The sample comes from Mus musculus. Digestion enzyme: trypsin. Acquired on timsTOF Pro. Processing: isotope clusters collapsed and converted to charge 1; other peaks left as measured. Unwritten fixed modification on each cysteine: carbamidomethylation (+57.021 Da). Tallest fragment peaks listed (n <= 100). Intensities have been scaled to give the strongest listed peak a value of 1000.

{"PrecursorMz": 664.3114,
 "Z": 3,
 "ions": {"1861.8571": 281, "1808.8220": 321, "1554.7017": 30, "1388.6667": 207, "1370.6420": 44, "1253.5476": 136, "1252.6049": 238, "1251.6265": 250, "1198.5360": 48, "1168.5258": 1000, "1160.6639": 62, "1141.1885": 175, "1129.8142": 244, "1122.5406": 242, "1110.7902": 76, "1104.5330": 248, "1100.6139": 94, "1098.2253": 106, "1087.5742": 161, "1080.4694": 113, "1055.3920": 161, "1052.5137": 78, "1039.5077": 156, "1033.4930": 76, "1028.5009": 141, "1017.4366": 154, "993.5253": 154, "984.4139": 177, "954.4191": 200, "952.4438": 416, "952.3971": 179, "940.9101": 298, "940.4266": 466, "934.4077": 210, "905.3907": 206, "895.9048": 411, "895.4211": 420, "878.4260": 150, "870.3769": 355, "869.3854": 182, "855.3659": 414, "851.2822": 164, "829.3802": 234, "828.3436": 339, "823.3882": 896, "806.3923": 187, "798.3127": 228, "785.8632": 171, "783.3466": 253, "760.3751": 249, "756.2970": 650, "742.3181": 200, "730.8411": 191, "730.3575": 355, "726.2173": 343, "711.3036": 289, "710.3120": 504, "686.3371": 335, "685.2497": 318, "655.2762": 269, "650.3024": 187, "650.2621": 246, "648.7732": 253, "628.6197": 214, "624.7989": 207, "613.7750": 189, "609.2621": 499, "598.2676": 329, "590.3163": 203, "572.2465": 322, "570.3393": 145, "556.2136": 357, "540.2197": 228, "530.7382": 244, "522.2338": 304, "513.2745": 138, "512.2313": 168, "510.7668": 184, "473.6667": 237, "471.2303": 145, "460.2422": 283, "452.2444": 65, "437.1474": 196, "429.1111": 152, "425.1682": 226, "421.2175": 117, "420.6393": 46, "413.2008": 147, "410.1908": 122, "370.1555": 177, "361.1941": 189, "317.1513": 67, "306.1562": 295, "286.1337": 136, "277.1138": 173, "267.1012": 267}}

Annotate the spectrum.
306.16 is y2, 522.23 is y4, 609.26 is y5, 710.31 is y6, 823.39 is y7, 952.44 is y8, 1122.54 is y10, 1388.67 is y12, 730.36 is y13++, 869.39 is b8, 940.43 is b9, 1039.51 is b10, 1168.53 is b11, 1033.49 is y9-H2O, 1104.53 is y10-H2O, 1370.64 is y12-H2O

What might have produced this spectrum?
  IASEMAHEAVELTSSEMR, 0.98

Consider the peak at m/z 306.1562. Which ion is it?
You are looking at y2 at m/z 306.1562, which corresponds to the last 2 residues (MR), charge 1+.

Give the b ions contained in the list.
b8, b9, b10 and b11.

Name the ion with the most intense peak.
The peak at m/z 1168.5258 is assigned to b11, which represents the first 11 residues (IASEMAHEAVE), charge 1+.